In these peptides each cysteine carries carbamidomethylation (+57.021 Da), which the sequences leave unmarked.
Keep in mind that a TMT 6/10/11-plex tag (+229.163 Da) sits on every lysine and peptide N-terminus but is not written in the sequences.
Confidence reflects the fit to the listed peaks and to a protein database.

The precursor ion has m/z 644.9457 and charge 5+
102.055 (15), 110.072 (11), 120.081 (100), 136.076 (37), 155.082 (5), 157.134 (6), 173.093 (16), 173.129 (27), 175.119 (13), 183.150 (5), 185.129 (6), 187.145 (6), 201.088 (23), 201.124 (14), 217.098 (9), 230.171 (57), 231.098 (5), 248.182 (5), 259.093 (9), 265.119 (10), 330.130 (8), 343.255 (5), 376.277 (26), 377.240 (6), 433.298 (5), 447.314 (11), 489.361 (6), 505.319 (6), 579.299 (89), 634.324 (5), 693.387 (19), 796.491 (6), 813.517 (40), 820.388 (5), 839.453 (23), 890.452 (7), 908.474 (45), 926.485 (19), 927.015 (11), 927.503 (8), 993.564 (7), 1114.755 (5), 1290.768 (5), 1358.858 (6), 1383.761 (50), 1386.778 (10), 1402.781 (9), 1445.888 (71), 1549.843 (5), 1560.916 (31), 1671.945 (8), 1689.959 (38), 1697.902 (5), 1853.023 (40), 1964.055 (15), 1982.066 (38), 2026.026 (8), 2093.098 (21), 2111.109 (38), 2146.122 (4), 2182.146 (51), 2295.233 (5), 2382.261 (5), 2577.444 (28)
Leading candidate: FSDLFSLAEEYEDSSTKPPKSR
Estimated probability: 99%
Close rivals: none
Mods: only the fixed ones
Elemental formula: C136[13C]12H229N30[15N]3O46
Theoretical neutral mass: 3219.6908 Da
Mass error: +0.4 ppm
Intensity explained: 77%
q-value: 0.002
Peaks accounted for: 175.119 [y1], 813.517 [y5], 1358.858 [y8], 1445.888 [y9], 1560.916 [y10], 1689.959 [y11], 1853.023 [y12], 927.015 [y12^2], 1982.066 [y13], 2111.109 [y14], 2182.146 [y15], 2295.233 [y16], 2382.261 [y17], 377.240 [b1], 579.299 [b3], 839.453 [b5], 926.485 [b6], 796.491 [y5-NH3], 1671.945 [y11-H2O], 1964.055 [y13-H2O], 2093.098 [y14-H2O], 908.474 [b6-H2O], 157.134 [int LA-CO], 173.093 [int AE-CO], 173.129 [int SL-CO], 185.129 [int LA], 201.088 [int AE], 201.124 [int SL], 231.098 [int EE-CO], 259.093 [int EE], 330.130 [int AEE], 102.055 [Imm-E], 120.081 [Imm-F], 136.076 [Imm-Y], 230.171 [tag ion]

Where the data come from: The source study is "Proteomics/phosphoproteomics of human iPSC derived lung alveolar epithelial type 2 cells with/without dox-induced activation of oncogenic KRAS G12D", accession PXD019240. Species of origin: Homo sapiens. Sample details: strain: iPSC line with NKX2-1 GFP and SFTPC tdTomato reporters; material: iPSC-derived alveolar epithelial type 2 cells; genotype: doxycycline-inducible KRAS G12D in AAVS1; extract: whole proteome; tmt mix: doxycycline vs vehicle. The sample was digested using trypsin. Instrument | Q Exactive HF-X. The software merged each recognised isotope cluster into one peak at charge 1.